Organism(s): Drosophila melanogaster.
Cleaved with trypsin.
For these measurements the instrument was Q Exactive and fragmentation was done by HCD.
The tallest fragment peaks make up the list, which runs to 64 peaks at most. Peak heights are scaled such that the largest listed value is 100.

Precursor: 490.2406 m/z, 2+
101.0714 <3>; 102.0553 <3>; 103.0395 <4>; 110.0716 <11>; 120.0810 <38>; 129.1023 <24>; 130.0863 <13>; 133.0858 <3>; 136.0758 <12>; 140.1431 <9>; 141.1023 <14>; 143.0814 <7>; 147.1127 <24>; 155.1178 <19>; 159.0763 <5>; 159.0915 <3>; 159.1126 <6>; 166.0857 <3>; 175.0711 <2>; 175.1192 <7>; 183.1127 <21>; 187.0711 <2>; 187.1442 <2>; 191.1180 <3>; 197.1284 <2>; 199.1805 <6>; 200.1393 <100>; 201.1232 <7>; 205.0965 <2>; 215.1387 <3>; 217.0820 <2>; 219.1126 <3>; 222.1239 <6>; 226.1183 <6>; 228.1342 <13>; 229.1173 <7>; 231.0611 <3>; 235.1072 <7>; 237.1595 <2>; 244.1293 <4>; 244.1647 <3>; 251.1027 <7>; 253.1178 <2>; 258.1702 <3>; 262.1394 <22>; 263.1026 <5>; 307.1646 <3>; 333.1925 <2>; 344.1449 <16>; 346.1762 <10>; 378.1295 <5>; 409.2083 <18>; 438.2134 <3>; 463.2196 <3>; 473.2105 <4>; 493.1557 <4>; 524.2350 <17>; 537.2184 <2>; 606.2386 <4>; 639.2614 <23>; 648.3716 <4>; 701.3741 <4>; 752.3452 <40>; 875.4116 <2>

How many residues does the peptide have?
It has 8 residues.

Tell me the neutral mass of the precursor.
978.467 Da; that is (m/z − 1.00728) times 2.

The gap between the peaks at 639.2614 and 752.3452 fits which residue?
Subtraction gives 113.0838, which matches the residue mass of leucine or isoleucine (L/I) (113.0841).

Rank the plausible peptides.
NILDDFDK, 0.99

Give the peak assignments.
120.08: F immonium, 129.10: y1-H2O, 130.09: y1-NH3, 147.11: y1, 200.14: a2, 201.12: int LD-CO, 228.13: b2, 229.12: int LD, 231.06: int DD, 235.11: int DF-CO, 244.13: y2-H2O, 262.14: y2, 263.10: int DF, 344.14: int LDD, 378.13: int DDF, 409.21: y3, 493.16: int DDFD, 524.24: y4, 639.26: y5, 752.35: y6

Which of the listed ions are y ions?
y1, y2, y3, y4, y5 and y6.